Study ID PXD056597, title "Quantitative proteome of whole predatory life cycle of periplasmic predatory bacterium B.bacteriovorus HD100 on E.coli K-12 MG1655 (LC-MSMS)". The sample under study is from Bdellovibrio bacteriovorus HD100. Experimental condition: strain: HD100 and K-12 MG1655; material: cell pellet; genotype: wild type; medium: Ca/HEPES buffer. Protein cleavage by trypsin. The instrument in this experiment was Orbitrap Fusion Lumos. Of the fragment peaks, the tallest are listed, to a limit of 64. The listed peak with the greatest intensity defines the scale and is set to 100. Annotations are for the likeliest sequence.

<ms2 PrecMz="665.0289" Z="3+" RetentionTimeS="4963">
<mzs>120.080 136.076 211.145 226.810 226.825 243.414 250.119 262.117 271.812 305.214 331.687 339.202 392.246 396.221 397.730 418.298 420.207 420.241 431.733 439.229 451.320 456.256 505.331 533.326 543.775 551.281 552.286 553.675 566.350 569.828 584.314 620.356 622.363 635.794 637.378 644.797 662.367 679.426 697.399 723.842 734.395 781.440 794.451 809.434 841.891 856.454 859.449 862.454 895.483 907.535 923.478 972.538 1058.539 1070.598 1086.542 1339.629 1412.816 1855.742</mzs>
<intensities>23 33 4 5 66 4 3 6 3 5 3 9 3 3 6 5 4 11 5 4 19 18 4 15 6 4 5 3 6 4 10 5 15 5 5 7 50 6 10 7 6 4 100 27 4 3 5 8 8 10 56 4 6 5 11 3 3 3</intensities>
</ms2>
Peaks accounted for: 456.256 -> y4 | 584.314 -> y5 | 697.399 -> y6 | 794.451 -> y7 | 397.730 -> y7++ | 907.535 -> y8 | 1070.598 -> y9 | 420.241 -> b1 | 533.326 -> b2 | 662.367 -> b3 | 809.434 -> b4 | 923.478 -> b5 | 1086.542 -> b6 | 439.229 -> y4-NH3 | 392.246 -> a1 | 505.331 -> a2 | 781.440 -> a4 | 895.483 -> a5 | 211.145 -> internal LP | 262.117 -> internal FN | 339.202 -> internal PIQ | 120.080 -> imm. F | 136.076 -> imm. Y | 305.214 -> tag ion
Best match: (tmtpro)-DLEFNYLPIQPSPR, probability 99%
Mods: a TMTpro tag on the N-terminus
Elemental formula: C86[13C]7H142N20[15N]2O26
Calculated mass: 1992.0641 Da
Precursor error: +0.4 ppm
Matched intensity: 64%
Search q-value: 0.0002
From protein: Uncharacterized RNA methyltransferase Bd3828 (Bd3828, Q6MGU3)
Protein positions: 120-133
Organism: Bdellovibrio bacteriovorus
Measured neutral mass: 1992.065 Da
Residues the ladder does not order: P11-R14